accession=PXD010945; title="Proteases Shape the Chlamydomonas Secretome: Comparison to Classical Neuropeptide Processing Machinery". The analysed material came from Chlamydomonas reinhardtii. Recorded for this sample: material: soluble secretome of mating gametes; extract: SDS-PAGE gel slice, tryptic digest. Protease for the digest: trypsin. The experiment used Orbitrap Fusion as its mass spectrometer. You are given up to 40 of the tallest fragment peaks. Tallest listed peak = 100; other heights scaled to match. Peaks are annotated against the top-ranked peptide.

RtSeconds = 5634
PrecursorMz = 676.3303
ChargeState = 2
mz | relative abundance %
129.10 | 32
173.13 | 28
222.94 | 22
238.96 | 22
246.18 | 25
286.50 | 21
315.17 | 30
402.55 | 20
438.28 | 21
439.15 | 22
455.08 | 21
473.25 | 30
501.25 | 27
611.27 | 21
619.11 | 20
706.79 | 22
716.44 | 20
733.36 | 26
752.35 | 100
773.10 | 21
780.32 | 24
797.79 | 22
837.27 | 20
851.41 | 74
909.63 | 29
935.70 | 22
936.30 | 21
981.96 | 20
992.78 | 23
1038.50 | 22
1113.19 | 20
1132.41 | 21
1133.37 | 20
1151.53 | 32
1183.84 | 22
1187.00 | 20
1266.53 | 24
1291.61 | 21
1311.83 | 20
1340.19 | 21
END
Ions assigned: {"246.18": "y2", "752.35": "y6", "851.41": "y7", "1151.53": "y9", "315.17": "b3", "501.25": "b4", "173.13": "a2", "473.25": "a4"}
First choice: LSNWVFEDDKV - secure, 99%
Modifications: none; Calculated mass: 1350.6456 Da; Precursor error: +0.3 ppm; Explained intensity: 33%; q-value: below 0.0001; Protein: UBC core domain-containing protein (CHLRE_02g141450v5, A0A2K3E455); Position in protein: 153-163; Taxon: Chlamydomonas reinhardtii; Stretches of unproven order: L1-S2, F6-D9, K10-V11